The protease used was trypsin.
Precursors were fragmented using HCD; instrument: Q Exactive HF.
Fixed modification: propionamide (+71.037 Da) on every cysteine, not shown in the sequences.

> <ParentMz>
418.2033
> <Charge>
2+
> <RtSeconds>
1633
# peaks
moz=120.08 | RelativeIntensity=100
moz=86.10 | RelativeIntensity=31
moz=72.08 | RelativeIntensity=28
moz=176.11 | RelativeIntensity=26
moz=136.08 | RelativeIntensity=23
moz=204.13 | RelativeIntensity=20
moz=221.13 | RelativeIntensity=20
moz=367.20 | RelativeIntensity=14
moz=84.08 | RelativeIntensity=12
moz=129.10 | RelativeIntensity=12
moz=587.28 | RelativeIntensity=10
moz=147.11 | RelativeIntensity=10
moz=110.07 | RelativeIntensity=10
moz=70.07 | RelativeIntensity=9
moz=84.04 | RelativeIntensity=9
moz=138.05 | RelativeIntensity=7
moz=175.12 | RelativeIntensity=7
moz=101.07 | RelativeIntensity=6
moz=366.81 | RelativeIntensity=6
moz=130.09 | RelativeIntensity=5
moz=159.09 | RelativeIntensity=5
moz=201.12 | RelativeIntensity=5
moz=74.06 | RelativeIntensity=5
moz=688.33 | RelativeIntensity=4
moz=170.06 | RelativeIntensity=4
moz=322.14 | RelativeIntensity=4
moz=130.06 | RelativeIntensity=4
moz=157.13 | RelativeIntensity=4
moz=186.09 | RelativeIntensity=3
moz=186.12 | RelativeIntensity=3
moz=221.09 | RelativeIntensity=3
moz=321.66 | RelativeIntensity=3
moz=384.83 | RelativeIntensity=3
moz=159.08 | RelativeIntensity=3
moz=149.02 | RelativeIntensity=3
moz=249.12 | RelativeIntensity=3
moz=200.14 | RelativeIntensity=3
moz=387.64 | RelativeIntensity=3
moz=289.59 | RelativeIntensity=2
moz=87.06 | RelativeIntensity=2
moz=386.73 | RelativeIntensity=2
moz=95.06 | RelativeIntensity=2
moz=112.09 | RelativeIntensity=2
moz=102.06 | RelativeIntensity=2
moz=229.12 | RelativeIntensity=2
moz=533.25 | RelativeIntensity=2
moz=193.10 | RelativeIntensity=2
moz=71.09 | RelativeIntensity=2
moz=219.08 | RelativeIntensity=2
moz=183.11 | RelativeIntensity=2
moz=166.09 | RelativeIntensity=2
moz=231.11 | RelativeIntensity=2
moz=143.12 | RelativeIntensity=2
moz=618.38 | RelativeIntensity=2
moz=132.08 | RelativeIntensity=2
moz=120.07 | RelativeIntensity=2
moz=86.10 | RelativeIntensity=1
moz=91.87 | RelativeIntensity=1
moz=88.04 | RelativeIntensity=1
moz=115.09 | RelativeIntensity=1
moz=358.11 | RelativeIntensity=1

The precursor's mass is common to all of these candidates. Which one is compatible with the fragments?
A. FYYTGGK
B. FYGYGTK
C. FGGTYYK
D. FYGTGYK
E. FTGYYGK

Option E.

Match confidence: 98%
Annotated peaks: 120.08: imm. F; 136.08: imm. Y; 204.13: y2; 221.13: a2; 367.20: y3; 84.08: imm. K-NH3; 129.10: y1-H2O; 587.28: y5; 147.11: y1; 130.09: y1-NH3; 74.06: imm. T; 688.33: y6; 322.14: internal TGY; 186.12: y2-H2O; 159.08: internal TG; 249.12: b2; 231.11: b2-H2O